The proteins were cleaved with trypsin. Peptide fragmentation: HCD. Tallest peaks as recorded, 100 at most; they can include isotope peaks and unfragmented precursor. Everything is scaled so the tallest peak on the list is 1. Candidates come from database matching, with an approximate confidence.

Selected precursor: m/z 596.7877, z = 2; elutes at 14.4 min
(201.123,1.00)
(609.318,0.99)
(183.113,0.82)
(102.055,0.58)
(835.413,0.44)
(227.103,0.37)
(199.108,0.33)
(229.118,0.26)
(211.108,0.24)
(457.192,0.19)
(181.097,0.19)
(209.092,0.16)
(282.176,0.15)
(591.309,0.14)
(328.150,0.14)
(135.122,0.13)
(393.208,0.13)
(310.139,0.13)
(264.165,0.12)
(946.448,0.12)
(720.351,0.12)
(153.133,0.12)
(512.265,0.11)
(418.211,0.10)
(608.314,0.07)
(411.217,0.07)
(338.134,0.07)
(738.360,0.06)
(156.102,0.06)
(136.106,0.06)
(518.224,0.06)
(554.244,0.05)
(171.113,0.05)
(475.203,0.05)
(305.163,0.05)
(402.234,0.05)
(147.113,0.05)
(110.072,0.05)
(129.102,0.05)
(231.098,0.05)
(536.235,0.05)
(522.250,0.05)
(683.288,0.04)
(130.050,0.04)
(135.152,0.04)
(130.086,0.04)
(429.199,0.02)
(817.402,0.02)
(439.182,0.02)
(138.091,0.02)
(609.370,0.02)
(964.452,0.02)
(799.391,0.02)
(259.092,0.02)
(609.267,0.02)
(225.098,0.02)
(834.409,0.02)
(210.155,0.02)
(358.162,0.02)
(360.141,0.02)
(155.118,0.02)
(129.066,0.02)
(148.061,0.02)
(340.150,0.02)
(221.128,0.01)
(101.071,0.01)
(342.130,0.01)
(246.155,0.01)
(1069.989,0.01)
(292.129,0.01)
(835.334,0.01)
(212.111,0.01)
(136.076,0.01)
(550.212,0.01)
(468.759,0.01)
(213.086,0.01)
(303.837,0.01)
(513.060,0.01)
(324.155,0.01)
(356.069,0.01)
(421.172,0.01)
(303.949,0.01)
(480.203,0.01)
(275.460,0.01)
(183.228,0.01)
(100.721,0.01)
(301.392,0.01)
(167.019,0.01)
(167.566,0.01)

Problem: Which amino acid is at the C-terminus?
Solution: Lysine, i.e. K.

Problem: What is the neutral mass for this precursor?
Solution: With 1.00728 as the proton mass, (m/z − 1.00728) × 2 = 1191.561 Da.

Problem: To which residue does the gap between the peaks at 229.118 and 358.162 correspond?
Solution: The separation is 129.044, consistent with glutamate (E) at residue mass 129.043.

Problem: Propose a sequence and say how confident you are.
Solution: EVEPEPTEEK(+6.02)
How sure: high, 99%

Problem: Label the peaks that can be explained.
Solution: a2 201.12; y5 609.32; a1 102.06; y7 835.41; internal EP 227.10; internal PT 199.11; b2 229.12; b2-H2O 211.11; internal EPTE 457.19; internal PT-H2O 181.10; internal EP-H2O 209.09; y2 282.18; y5-H2O 591.31; internal EPT 328.15; y1-H2O 135.12; y3-H2O 393.21; internal EPT-H2O 310.14; y2-H2O 264.17; y8-H2O 946.45; y6-H2O 720.35; y1 153.13; y4 512.27; y7(2+) 418.21; y3 411.22; y6 738.36; y1-NH3 136.11; internal PEPTE 554.24; internal PT-CO 171.11; y5(2+) 305.16; internal TE 231.10; internal PEPTEE 683.29; y7-H2O 817.40; y8 964.45; internal EE 259.09; b3 358.16; internal TEE 360.14; b3-H2O 340.15; internal TEE-H2O 342.13; b2-H2O 13C 212.11; internal TE-H2O 213.09; internal PEP 324.16

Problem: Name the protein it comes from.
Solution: Eukaryotic translation initiation factor 2 subunit 2 (Eif2s2, Q99L45), residues 43 to 52.